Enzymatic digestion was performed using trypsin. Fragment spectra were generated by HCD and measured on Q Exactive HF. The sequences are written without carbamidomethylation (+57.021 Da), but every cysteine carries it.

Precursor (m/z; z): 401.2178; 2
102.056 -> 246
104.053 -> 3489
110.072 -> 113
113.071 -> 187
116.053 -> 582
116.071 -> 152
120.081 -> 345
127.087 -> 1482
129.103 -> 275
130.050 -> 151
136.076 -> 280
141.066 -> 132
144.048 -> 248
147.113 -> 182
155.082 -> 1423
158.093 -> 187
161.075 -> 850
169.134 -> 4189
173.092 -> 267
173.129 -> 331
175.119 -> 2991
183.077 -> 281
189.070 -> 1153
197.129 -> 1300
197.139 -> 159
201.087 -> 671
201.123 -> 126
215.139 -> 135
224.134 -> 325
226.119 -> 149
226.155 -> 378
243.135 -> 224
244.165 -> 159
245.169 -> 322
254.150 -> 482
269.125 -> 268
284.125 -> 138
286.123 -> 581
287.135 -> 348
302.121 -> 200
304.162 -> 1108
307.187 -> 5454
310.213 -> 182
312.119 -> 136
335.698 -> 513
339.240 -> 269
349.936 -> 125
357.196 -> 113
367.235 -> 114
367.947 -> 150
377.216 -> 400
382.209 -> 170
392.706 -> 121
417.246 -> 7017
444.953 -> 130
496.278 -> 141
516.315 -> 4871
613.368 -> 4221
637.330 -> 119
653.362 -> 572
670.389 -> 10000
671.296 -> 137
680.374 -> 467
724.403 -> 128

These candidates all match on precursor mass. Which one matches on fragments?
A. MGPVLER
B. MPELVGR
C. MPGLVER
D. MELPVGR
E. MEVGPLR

The answer is A. Looking at matched b and y ions, we get 10 for A, 3 for B, 6 for C, 3 for D and 3 for E.

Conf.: secure
Assignments: E immonium 102.06, M immonium 104.05, internal GP-CO 127.09, internal GP 155.08, y(1)-NH3 158.09, a(2) 161.08, internal PV-CO 169.13, y(1) 175.12, b(2) 189.07, internal PV 197.13, internal LE-CO 215.14, internal LE 243.14, internal GPV 254.15, b(3) 286.12, y(2)-NH3 287.14, y(2) 304.16, y(5)^2 307.19, internal PVL 310.21, y(6)^2 335.70, internal GPVL 367.24, parent-NH3^2 392.71, y(3) 417.25, y(4) 516.32, y(5) 613.37, y(6)-NH3 653.36, y(6) 670.39